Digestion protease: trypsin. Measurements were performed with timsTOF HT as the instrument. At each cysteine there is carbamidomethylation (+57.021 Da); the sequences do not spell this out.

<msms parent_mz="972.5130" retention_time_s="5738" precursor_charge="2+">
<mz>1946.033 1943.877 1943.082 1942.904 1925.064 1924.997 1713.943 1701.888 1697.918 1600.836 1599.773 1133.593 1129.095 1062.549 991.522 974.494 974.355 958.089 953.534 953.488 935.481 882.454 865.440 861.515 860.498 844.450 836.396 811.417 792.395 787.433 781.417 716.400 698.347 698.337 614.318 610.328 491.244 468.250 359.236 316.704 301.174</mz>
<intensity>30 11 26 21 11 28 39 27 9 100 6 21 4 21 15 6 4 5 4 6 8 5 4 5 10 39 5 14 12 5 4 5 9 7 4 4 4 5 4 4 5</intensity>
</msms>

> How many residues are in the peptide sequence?
Number of residues: 18.

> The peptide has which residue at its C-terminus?
Residue: arginine (R).

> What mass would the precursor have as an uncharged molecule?
Subtract 1.00728 from the m/z and multiply the result by 2: 1943.011 Da.

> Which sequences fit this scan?
ELTPEQLAAFGAELDALR [firm, 99%]

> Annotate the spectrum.
1600.84 = y_15; 844.45 = y_8; 1701.89 = y_16; 1133.59 = y_11; 1062.55 = y_10; 991.52 = y_9; 811.42 = b_7; 792.40 = y_15-17(2+); 935.48 = b_9-18; 698.34 = b_6; 953.49 = b_9; 974.49 = y_9-17; 716.40 = y_6; 787.43 = y_7; 882.45 = b_8; 865.44 = b_8-17; 359.24 = y_3

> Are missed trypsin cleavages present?
There are none.

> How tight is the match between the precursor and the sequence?
The error is +5.9 ppm relative to the theoretical m/z of 972.5073.

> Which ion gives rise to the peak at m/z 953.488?
The ion observed at m/z 953.488 is b_9. It represents the first 9 residues (ELTPEQLAA), charge 1+.